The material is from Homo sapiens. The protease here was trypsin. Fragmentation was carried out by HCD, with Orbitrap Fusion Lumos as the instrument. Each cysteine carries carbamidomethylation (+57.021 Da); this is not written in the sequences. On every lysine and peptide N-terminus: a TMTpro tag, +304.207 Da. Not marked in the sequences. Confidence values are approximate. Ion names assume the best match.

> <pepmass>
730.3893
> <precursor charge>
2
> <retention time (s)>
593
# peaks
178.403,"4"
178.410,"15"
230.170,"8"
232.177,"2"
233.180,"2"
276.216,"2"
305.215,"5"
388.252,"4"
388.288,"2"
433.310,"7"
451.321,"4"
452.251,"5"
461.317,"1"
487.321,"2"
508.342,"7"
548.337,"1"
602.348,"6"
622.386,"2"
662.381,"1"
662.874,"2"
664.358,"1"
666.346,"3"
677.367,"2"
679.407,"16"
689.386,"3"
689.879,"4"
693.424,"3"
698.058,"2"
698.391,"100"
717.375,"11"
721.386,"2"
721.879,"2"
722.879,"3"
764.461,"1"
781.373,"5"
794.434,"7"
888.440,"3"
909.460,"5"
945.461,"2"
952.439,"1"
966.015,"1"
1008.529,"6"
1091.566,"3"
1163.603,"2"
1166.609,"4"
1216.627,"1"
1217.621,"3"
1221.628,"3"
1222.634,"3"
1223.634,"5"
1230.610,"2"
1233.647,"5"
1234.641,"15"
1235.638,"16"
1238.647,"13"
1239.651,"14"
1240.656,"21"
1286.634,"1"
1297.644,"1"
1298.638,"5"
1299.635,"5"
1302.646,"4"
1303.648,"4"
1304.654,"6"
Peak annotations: y1 +K at 451.321 | y2 +G at 508.342 | y3 +N at 622.386 | y4 +G at 679.407 | y5 +D at 794.434 | y6 +D at 909.460 | y7 +V at 1008.529 | b1 +M[Oxidation] at 452.251 | b3 +VD at 666.346 | b4 +D at 781.373 | b6 +GN at 952.439 | y1-H2O at 433.310 | y4-NH3 at 662.381 | b2-CH4SO at 487.321 | b3-CH4SO at 602.348 | b4-CH4SO at 717.375 | b6-CH4SO at 888.440 | b7-CH4SO at 945.461 | parent-CH4SO(2+) at 698.391 | parent-H2O(2+) at 721.386 | parent-NH3(2+) at 721.879 | intact tag at 305.215
Possible identities:
- M[Oxidation]VDDGNGK	almost certain
Theoretical neutral mass: 1458.7634 Da; Precursor mass error: +0.5 ppm; Share of listed intensity explained: 50%; Bond coverage: 7 of 7; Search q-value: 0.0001; Protein: Advillin (AVIL, O75366); Location: 389-396; Species: Homo sapiens; Observed mass: 1458.764 Da